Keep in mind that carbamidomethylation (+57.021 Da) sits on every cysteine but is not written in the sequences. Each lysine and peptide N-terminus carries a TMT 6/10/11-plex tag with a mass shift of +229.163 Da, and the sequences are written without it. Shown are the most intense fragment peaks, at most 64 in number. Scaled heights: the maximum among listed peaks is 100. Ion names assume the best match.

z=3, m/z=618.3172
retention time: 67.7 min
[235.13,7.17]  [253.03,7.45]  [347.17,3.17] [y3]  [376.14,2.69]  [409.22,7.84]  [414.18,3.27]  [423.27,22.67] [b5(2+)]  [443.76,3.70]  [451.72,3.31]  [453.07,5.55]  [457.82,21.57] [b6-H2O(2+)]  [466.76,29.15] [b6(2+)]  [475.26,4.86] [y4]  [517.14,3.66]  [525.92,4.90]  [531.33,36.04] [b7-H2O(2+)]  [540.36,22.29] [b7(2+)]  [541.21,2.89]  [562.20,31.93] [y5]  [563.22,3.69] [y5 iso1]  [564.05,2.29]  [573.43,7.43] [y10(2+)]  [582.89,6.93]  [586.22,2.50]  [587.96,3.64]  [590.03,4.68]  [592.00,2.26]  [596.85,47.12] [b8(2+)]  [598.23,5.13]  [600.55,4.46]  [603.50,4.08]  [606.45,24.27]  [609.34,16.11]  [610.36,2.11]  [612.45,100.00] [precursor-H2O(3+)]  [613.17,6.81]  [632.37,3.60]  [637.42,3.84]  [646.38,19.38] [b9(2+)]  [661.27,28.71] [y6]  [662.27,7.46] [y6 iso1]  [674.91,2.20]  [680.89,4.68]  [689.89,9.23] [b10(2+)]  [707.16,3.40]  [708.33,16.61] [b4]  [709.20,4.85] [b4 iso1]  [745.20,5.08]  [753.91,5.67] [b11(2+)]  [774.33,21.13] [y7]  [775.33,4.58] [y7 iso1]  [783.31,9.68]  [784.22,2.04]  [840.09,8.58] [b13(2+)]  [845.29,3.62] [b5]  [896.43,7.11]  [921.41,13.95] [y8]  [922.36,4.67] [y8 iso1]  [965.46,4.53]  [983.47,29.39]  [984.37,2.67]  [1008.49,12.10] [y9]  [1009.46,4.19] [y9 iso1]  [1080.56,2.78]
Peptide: YLSDHSFLVSQGDR (confidence 0.99)
Mods: only the fixed ones | Calculated mass: 1851.9318 Da | Mass error: -1.1 ppm | Intensity explained: 69% | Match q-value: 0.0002 | From protein: von Willebrand factor (VWF, P04275) | Taxon: Homo sapiens | Observed mass: 1851.930 Da | Residues whose order the peaks leave open: Y1-D4, G12-D13

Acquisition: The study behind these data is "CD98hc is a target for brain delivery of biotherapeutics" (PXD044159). Organism of origin: Homo sapiens. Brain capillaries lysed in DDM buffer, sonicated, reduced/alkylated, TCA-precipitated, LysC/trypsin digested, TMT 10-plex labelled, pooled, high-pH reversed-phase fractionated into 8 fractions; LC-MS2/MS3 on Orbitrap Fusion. Protease for the digest: trypsin. MS/MS on Orbitrap Fusion, fragmentation by CID. Low-resolution MS/MS; allow 0.5 m/z on fragment masses.